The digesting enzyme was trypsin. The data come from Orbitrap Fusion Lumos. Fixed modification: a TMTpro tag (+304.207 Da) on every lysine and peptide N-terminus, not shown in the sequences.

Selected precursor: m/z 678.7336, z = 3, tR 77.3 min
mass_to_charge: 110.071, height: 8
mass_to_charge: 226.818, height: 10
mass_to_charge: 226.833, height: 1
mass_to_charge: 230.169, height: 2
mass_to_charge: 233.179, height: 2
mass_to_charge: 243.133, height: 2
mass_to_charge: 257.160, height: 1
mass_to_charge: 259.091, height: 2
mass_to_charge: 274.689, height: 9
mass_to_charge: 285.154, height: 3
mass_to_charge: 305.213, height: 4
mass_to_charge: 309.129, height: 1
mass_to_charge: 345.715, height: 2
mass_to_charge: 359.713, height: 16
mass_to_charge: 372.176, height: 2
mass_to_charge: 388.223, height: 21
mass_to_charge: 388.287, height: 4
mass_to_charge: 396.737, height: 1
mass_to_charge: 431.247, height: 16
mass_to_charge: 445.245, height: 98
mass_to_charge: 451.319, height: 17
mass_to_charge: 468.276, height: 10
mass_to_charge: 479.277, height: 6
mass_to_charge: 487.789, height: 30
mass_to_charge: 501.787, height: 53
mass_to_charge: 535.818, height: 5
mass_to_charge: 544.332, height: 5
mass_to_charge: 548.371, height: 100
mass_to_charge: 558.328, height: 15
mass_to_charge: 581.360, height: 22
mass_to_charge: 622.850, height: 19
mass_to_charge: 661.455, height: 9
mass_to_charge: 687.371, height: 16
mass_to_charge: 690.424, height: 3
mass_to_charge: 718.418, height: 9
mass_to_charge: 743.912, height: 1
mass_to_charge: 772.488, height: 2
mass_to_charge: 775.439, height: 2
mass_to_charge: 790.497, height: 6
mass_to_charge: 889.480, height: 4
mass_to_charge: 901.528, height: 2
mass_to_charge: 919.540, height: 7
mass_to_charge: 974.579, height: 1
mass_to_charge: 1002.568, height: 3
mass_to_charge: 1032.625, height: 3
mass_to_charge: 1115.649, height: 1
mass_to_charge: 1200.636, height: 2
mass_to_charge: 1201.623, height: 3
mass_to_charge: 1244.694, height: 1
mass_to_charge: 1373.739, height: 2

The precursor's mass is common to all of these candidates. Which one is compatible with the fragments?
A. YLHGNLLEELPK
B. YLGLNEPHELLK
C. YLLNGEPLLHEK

Option A. The b and y ion matches total 24 for A, 3 for B and 3 for C.

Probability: 0.99
Annotation: 110.071: H immonium | 243.133: LE internal | 259.091: EE internal | 274.689: y2++ | 285.154: GNL internal | 305.213: whole tag | 309.129: HGN internal | 359.713: b3++ | 372.176: LEE internal | 388.223: b4++ | 445.245: b5++ | 451.319: y1 | 468.276: b1 | 501.787: b6++ | 548.371: y2 | 558.328: b7++ | 581.360: b2 | 622.850: b8++ | 661.455: y3 | 687.371: b9++ | 690.424: a3 | 718.418: b3 | 743.912: b10++ | 772.488: y4-H2O | 775.439: b4 | 790.497: y4 | 889.480: b5 | 901.528: y5-H2O | 919.540: y5 | 1002.568: b6 | 1032.625: y6 | 1115.649: b7 | 1244.694: b8 | 1373.739: b9